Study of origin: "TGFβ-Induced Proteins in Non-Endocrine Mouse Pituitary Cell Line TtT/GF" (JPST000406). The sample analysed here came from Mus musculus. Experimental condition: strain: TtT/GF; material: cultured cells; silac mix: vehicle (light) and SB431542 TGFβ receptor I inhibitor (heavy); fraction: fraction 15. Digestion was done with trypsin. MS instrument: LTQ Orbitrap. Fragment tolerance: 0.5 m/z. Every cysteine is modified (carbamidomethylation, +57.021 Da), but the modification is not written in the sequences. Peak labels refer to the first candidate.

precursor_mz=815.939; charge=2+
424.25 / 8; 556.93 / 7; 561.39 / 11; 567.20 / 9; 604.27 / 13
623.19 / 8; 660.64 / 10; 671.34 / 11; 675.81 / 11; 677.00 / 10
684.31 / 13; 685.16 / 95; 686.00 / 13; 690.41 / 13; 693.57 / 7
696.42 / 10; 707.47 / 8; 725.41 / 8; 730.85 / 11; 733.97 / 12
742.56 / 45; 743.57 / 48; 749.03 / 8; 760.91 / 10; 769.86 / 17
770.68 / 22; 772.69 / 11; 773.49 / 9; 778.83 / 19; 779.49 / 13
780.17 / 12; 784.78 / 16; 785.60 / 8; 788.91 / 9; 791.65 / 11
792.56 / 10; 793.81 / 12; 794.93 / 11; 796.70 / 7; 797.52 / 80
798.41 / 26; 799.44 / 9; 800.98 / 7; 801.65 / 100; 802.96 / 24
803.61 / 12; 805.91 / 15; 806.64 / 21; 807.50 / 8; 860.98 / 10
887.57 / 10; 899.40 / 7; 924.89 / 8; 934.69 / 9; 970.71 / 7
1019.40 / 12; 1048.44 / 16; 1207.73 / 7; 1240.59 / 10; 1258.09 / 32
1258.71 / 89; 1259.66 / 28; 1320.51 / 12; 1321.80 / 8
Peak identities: 424.25 y4; 561.39 y5; 690.41 y6; 803.61 y7; 934.69 y8; 1048.44 y9; 1258.71 y11; 742.56 y13++; 1207.73 b10; 1320.51 b11; 685.16 y12-H2O++; 1259.66 y11 iso1
Top hit: FPQPLNMLEHLASK[Label:13C(6)]
Chance of being right: 0.99
Lower-ranked matches: nothing close
Modified residues: a heavy SILAC label on K14 | Share of listed intensity explained: 30% | Backbone bonds with an ion: 9 of 13 | Species: Mus musculus | Precursor neutral mass: 1629.863 Da | Order not fixed by the main ion series: P2-Q3, P4-L5, A12-K14